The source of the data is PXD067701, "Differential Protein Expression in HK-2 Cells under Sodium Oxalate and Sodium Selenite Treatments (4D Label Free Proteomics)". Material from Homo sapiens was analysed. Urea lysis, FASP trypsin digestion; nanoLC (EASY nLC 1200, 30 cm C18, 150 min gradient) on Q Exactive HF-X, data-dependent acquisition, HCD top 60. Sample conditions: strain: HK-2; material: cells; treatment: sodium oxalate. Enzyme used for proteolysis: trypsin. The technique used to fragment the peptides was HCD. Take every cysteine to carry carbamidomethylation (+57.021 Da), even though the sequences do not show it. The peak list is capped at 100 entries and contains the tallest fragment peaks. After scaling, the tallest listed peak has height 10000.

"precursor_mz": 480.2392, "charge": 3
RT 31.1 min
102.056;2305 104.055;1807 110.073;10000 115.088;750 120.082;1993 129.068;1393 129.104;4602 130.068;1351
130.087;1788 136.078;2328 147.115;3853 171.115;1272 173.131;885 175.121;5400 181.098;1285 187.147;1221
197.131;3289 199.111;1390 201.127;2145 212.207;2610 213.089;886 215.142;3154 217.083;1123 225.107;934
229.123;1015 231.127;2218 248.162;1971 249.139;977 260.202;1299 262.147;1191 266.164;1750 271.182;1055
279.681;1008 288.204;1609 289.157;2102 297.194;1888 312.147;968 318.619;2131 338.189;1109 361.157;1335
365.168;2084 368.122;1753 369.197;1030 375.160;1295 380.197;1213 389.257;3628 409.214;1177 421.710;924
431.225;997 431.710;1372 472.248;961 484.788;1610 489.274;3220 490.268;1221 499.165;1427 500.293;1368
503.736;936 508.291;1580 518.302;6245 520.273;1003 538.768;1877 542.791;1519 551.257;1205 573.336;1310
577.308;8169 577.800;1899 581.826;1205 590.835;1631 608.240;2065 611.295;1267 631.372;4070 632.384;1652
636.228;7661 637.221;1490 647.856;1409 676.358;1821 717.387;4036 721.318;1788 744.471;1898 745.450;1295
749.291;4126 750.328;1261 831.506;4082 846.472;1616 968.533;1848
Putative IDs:
* DDHMHLIPTMTK | 0.99
Molecular formula: C61H99N17O19S2
Bonds covered: 7 of 11
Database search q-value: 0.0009
Termini: one end was not made by the enzyme
Ions assigned:
mz,ion
110.07,imm(H)
577.31,y(5)
636.23,b(5)
129.10,y(1)-18
749.29,b(6)
147.12,y(1)
318.62,b(5)(2+)
289.16,y(5)(2+)
248.16,y(2)
104.06,imm(M)
130.09,y(1)-17
721.32,a(6)
368.12,b(3)
499.17,b(4)
431.71,b(7)(2+)
375.16,b(6)(2+)
181.10,y(3)-18(2+)